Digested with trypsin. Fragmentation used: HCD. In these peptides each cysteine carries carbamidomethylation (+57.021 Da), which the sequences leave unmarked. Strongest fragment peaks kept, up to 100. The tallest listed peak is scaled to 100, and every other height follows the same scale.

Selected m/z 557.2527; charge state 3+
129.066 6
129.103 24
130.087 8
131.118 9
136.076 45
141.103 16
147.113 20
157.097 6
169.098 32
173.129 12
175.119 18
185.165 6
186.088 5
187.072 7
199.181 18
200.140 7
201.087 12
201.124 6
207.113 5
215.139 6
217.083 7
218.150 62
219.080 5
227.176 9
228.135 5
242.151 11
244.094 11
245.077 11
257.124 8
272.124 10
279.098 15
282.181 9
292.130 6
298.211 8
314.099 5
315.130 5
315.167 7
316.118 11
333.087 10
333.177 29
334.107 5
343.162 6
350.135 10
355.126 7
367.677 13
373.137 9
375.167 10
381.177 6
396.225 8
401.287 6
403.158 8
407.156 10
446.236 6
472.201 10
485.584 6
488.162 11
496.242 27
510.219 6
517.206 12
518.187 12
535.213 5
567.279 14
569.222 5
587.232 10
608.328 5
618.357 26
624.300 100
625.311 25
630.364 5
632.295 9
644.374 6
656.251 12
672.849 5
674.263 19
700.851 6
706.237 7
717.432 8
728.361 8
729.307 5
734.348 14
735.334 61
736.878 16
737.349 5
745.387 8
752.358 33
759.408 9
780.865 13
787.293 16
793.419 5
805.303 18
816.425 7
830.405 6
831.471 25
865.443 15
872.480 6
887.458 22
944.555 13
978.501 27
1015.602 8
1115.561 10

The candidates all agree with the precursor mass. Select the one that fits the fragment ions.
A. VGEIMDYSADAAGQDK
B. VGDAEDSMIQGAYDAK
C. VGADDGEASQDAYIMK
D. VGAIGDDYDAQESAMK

B, i.e. VGDAEDSMIQGAYDAK.

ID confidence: 99%
Fragment annotation: 129.07 [int(GA)] | 129.10 [a2] | 130.09 [y1-NH3] | 136.08 [immonium Y] | 147.11 [y1] | 157.10 [b2] | 186.09 [int(QG)] | 187.07 [int(DA)] | 200.14 [y2-H2O] | 201.09 [int(AE)] | 201.12 [y2-NH3] | 217.08 [int(ED-CO)] | 218.15 [y2] | 219.08 [int(SM)] | 242.15 [int(IQ)] | 244.09 [int(GDA)] | 245.08 [int(ED)] | 257.12 [int(QGA)] | 272.12 [b3] | 279.10 [int(YD)] | 292.13 [int(GAY)] | 315.17 [y3-H2O] | 333.18 [y3] | 334.11 [int(DSM)] | 343.16 [b4] | 350.14 [int(AYD)] | 367.68 [y7-H2O++] | 373.14 [int(GDAE)] | 407.16 [int(GAYD)] | 472.20 [b5] | 496.24 [y4] | 567.28 [y5] | 569.22 [b6-H2O] | 587.23 [b6] | 624.30 [y6] | 656.25 [b7-H2O] | 674.26 [b7] | 734.35 [y7-H2O] | 735.33 [y7-NH3] | 752.36 [y7] | 787.29 [b8-H2O] | 805.30 [b8] | 865.44 [y8]